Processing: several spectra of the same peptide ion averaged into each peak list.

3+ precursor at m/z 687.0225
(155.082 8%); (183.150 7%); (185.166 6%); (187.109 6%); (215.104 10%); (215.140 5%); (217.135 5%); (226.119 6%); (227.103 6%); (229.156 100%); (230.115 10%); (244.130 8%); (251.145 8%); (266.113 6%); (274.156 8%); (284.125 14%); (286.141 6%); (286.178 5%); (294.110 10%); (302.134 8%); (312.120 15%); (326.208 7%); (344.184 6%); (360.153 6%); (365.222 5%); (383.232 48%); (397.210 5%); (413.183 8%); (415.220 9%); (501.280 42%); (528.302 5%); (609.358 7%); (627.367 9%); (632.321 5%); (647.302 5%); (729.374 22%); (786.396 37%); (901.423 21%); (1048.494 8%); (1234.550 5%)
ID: VDSVLLVVDAFDGPMPQTR
Match confidence: confident, 98%
Matched intensity: 42%
Peaks accounted for: [(187.109, "a2"), (215.104, "b2"), (251.145, "y4(2+)"), (284.125, "b3-H2O"), (286.141, "int. VDA"), (302.134, "b3"), (415.220, "int. DSVL"), (501.280, "y4"), (609.358, "b6-H2O"), (627.367, "b6"), (632.321, "y5"), (729.374, "y6"), (786.396, "y7"), (901.423, "y8"), (1048.494, "y9"), (1234.550, "y11")]

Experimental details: Organism: Escherichia coli. Dissociation method: HCD.